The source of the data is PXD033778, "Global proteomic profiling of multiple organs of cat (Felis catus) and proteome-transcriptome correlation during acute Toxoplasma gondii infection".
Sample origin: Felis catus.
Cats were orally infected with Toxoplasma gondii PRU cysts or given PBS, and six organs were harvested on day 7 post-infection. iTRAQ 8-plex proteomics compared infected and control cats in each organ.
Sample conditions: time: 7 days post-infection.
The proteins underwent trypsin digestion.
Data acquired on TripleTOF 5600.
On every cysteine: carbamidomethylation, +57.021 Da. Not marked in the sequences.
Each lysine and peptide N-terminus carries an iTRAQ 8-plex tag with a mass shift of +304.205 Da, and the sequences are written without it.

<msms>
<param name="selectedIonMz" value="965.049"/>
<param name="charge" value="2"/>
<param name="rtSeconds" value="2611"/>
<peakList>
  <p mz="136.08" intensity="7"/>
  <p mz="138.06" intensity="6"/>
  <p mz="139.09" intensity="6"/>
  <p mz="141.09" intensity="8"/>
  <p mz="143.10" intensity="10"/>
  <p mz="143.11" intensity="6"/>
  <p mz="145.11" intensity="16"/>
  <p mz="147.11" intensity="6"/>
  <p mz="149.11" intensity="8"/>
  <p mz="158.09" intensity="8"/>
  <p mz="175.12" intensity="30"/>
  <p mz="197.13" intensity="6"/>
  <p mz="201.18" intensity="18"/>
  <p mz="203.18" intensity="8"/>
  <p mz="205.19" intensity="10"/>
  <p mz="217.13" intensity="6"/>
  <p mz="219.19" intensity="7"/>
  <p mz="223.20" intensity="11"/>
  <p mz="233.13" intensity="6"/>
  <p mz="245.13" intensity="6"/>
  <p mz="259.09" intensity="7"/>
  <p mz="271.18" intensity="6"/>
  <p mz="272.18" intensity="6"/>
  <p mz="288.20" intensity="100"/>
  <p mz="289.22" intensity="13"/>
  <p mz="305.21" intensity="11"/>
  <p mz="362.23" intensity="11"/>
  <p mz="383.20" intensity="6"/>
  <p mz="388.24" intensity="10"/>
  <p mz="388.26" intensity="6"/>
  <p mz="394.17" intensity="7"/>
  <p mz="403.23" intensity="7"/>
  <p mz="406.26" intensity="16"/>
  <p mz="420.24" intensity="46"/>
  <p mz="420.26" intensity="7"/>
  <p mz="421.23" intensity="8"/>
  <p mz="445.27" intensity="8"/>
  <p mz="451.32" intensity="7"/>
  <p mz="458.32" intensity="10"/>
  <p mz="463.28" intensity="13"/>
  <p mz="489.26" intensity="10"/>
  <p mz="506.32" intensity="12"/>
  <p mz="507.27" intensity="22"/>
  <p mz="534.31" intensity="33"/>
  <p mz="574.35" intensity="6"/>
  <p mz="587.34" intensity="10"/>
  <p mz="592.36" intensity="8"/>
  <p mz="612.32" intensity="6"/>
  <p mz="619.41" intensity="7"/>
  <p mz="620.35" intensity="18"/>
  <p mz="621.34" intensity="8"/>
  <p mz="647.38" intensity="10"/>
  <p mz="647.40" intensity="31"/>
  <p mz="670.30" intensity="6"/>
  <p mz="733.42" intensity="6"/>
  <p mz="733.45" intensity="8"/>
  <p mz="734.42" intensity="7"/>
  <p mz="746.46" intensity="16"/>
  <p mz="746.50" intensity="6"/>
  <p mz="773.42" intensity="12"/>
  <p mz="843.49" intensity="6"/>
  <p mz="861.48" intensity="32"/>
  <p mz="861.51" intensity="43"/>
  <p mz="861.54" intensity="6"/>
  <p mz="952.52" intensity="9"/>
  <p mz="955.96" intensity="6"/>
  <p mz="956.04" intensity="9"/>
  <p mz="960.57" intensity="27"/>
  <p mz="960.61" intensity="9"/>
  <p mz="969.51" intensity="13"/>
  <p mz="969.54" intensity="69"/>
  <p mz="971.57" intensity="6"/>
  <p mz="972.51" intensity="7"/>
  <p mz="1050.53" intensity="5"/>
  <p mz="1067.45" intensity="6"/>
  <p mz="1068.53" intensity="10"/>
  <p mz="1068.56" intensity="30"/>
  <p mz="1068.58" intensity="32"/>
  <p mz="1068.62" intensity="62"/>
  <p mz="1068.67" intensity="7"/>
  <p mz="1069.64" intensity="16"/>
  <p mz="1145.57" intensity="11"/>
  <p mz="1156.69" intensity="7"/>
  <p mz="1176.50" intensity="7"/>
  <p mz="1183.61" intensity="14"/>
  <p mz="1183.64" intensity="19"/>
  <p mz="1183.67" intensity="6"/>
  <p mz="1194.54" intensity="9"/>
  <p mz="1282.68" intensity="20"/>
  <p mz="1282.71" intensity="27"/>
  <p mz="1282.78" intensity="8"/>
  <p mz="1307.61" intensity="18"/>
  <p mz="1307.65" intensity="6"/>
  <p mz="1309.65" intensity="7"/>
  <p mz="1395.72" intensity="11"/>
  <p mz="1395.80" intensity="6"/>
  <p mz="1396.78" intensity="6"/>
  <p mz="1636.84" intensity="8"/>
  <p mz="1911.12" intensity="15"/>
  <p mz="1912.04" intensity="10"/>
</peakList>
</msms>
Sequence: TGAIVDVPVGEELLGR
Estimated confidence: secure
Not ruled out: none found
Formula: C78[13C]7H145N22[15N]O27
Calculated monoisotopic mass: 1928.0885 Da
Share of listed intensity explained: 35%
Bond coverage: 10 of 15
Protein's organism: Felis catus
Observed mass: 1928.083 Da
Order not fixed by the main ion series: P8-V9, G10-E11, E12-G15
Assignments:
y_1	175.12
int(PVGE)	383.20
b_1	406.26
b_2-H2O	445.27
b_2	463.28
a_3	506.32
b_3	534.31
y_5	587.34
a_4	619.41
b_4	647.40
b_5	746.46
y_7	773.42
b_6-H2O	843.49
b_6	861.51
y_9-NH3	952.52
parent-H2O^2	956.04
b_7	960.57
y_9	969.54
y_10	1068.62
b_9	1156.69
y_11	1183.64
y_12	1282.71
y_13	1395.80